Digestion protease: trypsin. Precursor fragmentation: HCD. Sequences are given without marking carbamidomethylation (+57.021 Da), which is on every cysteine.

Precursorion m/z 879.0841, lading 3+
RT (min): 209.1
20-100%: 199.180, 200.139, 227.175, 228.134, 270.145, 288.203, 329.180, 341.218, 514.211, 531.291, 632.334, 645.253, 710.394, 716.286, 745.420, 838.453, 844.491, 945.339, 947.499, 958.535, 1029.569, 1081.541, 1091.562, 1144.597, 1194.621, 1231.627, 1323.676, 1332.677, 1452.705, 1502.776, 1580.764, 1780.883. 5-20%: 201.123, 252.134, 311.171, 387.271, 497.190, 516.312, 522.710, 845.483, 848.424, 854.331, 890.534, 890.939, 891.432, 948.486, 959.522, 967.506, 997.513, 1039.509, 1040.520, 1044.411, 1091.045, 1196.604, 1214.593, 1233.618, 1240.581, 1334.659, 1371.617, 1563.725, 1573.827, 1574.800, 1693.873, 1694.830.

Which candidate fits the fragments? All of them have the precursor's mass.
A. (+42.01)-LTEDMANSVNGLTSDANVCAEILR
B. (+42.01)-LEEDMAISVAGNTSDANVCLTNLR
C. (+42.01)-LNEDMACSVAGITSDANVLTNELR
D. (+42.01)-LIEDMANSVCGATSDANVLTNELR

(+42.01)-LNEDMACSVAGITSDANVLTNELR, choice C. The b and y ions that match come to 2 for A, 2 for B, 17 for C and 11 for D.

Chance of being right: 99%
Assigned peaks: 1332.68 -> y12; 745.42 -> y6; 341.22 -> internal VAGI; 1231.63 -> y11; 632.33 -> y5; 958.54 -> y8; 288.20 -> y2; 228.13 -> internal VAG; 514.21 -> b4; 1029.57 -> y9; 1144.60 -> y10; 716.29 -> b6; 645.25 -> b5; 1502.78 -> y14; 270.15 -> b2; 844.49 -> y7; 531.29 -> y4; 945.34 -> b8-H2O; 329.18 -> internal LTN; 1573.83 -> y15; 1044.41 -> b9-H2O; 252.13 -> b2-H2O; 311.17 -> internal LTN-H2O; 497.19 -> b4-NH3; 1240.58 -> y23²⁺; 1214.59 -> y11-NH3